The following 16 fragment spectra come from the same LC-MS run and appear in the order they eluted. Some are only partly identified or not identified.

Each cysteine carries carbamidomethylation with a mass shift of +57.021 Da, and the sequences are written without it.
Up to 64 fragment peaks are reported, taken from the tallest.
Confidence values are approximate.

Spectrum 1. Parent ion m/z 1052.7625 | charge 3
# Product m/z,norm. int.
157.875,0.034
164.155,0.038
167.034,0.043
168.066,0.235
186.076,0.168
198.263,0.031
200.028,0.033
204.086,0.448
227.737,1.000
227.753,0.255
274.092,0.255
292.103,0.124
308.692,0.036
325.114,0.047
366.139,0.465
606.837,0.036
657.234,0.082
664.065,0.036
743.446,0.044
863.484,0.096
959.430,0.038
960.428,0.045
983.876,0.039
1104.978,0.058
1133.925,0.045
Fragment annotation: none made
Best hit: unknown

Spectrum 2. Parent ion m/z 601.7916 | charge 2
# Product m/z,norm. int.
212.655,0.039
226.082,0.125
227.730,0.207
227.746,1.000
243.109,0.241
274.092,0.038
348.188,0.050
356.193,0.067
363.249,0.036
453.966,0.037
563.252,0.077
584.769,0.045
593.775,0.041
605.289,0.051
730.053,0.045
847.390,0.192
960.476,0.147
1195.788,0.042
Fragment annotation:
226.082 b2-NH3
243.109 b2
348.188 y3
356.193 b3
605.289 y5
847.390 y7
960.476 y8
Best hit: NQLNQEQNSK 90%

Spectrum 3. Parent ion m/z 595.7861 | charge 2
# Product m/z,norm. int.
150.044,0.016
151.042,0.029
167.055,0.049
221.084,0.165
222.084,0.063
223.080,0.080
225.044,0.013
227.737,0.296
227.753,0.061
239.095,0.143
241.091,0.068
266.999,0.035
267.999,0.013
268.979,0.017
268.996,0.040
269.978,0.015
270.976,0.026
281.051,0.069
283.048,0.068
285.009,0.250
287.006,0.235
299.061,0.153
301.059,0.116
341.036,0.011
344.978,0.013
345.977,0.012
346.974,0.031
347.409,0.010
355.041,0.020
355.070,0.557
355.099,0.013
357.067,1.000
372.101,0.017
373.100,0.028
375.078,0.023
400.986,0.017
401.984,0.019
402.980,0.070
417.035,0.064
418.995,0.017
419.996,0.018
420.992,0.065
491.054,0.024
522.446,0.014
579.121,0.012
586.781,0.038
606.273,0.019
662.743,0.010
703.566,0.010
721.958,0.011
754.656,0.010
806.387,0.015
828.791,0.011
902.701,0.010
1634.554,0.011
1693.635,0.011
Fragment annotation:
586.781 precursor-H2O++
606.273 y5
806.387 y7
Best hit: QQQSISENEK 60%

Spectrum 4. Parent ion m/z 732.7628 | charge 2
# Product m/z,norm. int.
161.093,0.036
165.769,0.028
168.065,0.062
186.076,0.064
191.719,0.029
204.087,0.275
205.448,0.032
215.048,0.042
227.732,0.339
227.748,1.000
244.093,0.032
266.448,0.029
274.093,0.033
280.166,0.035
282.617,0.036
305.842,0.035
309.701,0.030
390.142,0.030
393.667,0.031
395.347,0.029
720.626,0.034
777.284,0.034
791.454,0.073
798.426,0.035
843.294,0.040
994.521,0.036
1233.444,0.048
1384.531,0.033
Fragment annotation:
843.294 y7
1233.444 y11
Best hit: ACGEGFCDSCSSK 60%

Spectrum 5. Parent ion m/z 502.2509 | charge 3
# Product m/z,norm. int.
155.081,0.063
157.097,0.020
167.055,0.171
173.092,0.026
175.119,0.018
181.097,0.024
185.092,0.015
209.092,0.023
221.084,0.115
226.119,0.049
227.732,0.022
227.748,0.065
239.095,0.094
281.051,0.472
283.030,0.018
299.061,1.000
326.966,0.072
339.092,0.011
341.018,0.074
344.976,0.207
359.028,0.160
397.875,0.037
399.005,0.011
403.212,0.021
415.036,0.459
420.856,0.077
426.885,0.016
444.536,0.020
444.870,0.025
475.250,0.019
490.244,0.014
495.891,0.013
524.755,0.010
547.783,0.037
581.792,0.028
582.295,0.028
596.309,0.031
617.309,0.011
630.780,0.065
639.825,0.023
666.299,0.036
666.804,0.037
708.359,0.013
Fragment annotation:
209.092 b2-H2O
397.875 y12+++
426.885 y13+++
475.250 y5
547.783 y11++
596.309 y12++
639.825 y13++
708.359 b7
Best hit: EPSPPSIHGQPSSGK 90%

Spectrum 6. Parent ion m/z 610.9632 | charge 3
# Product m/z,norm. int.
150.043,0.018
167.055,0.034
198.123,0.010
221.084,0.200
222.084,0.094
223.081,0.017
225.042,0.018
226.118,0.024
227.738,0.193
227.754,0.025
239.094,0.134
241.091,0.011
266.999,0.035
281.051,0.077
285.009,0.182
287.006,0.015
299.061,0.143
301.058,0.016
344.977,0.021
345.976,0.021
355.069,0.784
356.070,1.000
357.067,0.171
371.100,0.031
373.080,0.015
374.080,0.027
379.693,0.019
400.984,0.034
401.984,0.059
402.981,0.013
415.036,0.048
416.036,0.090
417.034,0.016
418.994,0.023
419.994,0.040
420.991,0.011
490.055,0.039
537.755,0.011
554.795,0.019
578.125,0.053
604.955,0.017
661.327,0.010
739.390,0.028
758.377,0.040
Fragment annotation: none made
Best hit: no confident match

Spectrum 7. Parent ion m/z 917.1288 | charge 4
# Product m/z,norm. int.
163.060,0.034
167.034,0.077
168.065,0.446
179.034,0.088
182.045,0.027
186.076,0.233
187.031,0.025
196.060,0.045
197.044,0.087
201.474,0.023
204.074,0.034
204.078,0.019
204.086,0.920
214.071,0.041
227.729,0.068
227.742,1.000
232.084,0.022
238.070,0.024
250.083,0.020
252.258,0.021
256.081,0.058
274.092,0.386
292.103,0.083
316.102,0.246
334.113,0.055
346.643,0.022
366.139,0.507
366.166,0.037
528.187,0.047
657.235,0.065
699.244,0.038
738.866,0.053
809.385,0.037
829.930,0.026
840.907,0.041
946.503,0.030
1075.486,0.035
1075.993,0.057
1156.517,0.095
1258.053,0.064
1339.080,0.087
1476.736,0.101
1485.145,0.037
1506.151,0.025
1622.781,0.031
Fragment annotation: none made
Best hit: no peptide assigned

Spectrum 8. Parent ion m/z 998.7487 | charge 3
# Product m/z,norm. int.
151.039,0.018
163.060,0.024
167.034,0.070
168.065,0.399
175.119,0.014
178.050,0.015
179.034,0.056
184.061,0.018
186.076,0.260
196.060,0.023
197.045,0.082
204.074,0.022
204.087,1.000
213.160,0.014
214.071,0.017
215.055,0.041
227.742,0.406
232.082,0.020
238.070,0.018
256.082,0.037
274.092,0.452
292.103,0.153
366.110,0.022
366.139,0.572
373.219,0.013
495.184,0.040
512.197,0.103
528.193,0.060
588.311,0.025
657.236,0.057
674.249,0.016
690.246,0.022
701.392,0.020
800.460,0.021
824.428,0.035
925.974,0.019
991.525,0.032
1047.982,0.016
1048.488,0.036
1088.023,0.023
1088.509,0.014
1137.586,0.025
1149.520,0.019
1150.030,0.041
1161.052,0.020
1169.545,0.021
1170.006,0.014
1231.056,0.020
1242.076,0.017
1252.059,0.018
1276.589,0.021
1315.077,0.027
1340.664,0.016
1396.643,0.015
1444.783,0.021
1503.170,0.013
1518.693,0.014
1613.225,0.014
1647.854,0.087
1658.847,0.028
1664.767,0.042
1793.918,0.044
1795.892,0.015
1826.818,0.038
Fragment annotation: none made
Best hit: no reliable match

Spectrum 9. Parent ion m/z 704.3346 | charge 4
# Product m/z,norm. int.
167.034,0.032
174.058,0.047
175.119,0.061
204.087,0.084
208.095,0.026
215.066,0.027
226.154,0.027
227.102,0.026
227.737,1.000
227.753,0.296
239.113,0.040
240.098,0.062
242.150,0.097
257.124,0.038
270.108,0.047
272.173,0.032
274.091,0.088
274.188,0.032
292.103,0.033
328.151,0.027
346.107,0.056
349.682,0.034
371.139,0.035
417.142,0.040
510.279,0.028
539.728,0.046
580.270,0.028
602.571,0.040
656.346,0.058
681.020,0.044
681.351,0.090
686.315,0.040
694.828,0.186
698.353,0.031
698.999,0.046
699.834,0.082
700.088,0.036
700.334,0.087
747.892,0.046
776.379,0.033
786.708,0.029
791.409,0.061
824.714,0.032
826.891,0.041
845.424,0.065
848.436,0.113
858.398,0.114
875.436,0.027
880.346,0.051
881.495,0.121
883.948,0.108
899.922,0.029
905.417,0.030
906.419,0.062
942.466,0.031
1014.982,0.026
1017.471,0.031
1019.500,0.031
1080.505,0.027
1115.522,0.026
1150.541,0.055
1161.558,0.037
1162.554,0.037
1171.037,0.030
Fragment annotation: none made
Best hit: none found

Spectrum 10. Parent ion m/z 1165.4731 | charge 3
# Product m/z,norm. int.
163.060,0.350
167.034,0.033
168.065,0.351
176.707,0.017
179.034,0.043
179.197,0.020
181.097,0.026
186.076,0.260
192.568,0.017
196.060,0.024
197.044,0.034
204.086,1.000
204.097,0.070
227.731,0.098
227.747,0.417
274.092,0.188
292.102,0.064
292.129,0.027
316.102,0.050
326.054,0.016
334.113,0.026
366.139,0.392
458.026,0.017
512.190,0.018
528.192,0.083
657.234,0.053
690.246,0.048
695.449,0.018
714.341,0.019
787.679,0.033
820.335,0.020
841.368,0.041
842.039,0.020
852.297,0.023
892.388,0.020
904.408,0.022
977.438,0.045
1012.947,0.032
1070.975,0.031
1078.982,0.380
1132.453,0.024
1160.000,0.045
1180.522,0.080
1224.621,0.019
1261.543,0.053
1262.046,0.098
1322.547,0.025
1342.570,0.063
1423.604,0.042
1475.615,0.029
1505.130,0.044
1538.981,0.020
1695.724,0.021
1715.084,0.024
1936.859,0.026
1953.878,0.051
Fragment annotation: none made
Best hit: no peptide assigned

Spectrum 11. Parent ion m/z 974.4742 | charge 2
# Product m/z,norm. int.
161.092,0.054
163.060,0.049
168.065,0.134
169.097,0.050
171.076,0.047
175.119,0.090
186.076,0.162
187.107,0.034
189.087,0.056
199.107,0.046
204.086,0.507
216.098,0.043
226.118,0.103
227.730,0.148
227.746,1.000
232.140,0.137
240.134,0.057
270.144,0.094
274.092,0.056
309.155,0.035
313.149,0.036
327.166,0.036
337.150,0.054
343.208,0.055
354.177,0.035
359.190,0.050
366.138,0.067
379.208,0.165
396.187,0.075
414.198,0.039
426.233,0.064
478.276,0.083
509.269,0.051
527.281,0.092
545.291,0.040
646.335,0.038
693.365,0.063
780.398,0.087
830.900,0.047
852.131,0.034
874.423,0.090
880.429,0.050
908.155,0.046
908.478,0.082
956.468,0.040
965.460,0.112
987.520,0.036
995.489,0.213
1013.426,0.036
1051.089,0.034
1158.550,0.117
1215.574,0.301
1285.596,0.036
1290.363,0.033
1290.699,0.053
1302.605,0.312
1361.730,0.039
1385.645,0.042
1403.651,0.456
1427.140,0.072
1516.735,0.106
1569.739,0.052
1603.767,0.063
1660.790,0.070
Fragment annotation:
175.119 y1
646.335 y5
880.429 y7
965.460 precursor-H2O++
1302.605 b12
1385.645 b13-H2O
1403.651 b13
1516.735 b14
Best hit: VAHGDPIQYSSFTLPCR 90%

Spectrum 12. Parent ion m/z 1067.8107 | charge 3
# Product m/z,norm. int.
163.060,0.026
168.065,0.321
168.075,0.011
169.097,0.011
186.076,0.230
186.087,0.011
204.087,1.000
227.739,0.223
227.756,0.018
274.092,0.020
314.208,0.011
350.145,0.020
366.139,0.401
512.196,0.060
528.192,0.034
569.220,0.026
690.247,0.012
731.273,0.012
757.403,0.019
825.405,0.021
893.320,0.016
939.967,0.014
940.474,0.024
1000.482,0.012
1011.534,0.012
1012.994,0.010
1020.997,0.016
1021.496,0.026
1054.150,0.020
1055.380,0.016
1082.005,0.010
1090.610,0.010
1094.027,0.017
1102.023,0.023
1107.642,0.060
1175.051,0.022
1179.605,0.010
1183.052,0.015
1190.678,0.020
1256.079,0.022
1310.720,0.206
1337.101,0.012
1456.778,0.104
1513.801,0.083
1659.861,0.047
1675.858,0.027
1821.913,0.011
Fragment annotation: none made
Best hit: not identified

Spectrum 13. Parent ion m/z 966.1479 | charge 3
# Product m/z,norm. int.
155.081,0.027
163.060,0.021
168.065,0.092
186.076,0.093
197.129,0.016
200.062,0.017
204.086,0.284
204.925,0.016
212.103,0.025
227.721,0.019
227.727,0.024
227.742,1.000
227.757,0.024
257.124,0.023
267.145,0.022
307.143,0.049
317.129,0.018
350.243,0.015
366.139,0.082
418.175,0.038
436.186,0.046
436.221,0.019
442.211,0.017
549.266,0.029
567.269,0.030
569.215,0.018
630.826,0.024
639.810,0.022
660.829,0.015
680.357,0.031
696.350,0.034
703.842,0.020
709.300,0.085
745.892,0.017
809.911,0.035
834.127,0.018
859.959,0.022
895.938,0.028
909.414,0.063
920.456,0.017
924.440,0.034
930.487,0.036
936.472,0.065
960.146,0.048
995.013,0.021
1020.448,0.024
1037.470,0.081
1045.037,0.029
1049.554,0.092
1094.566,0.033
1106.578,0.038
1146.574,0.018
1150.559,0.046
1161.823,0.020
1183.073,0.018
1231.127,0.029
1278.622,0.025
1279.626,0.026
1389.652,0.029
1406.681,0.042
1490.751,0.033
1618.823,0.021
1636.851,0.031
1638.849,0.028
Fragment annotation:
212.103 int. GPG
307.143 y2
317.129 b3
418.175 y3-H2O
436.186 y3
549.266 y4
567.269 b5
630.826 b12++
639.810 y10++
680.357 b6
696.350 b13++
703.842 y11++
709.300 y5
745.892 b14++
809.911 b15++
895.938 y15++
909.414 y7
924.440 y16++
930.487 b17++
936.472 b8
960.146 precursor-H2O+++
1020.448 y8-NH3
1037.470 y8
1045.037 b19++
1049.554 b9
1094.566 b20++
1106.578 b10
1150.559 y9
1231.127 b22++
1278.622 y10
1279.626 y10 isotope
1389.652 y11-NH3
1406.681 y11
1490.751 b14
1618.823 b15
Best hit: GMQIHIQQIGPGMVQQIQTVCIECK 99%

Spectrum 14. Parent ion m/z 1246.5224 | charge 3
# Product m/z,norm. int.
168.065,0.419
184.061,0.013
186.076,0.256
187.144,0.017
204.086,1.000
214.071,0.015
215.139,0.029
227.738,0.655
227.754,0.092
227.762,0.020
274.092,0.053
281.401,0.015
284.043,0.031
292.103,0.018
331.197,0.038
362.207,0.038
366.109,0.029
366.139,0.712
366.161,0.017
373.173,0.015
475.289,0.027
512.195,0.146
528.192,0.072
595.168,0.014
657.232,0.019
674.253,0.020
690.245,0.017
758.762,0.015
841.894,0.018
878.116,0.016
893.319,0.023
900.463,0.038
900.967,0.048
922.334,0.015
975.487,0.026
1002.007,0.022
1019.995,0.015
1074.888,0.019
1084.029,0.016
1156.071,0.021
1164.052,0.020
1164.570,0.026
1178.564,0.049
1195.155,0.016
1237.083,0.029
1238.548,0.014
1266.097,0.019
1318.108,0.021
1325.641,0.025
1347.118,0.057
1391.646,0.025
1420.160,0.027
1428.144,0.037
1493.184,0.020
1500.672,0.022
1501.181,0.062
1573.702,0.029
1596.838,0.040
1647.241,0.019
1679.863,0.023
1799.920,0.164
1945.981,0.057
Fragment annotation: none made
Best hit: unassigned

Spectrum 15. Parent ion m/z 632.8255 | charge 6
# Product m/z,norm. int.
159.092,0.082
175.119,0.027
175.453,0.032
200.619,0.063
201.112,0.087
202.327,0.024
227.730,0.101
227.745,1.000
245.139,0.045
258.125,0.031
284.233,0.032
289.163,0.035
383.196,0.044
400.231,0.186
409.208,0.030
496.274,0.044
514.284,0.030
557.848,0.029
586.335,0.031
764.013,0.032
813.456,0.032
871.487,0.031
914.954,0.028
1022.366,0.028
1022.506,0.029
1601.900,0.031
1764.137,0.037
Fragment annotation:
159.092 imm(W)
175.119 y1
200.619 y4++
383.196 b4-H2O
400.231 y4
409.208 int. PPVD
496.274 b5-H2O
514.284 b5
586.335 y6
813.456 y8
Best hit: EALSIIGDINTTTVSTPMPPPVDDSWLQVQSVPAGR 60%

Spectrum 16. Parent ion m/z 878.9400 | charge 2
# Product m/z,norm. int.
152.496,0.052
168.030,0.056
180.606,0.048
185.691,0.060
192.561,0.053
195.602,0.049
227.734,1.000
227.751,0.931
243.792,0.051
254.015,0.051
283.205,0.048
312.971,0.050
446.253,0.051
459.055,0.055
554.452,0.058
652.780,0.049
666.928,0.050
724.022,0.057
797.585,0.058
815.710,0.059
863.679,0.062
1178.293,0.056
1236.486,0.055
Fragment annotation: none made
Best hit: unidentified

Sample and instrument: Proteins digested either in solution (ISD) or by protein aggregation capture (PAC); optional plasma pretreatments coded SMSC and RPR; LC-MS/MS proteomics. Proteolysis was carried out with trypsin. Dissociation method: HCD.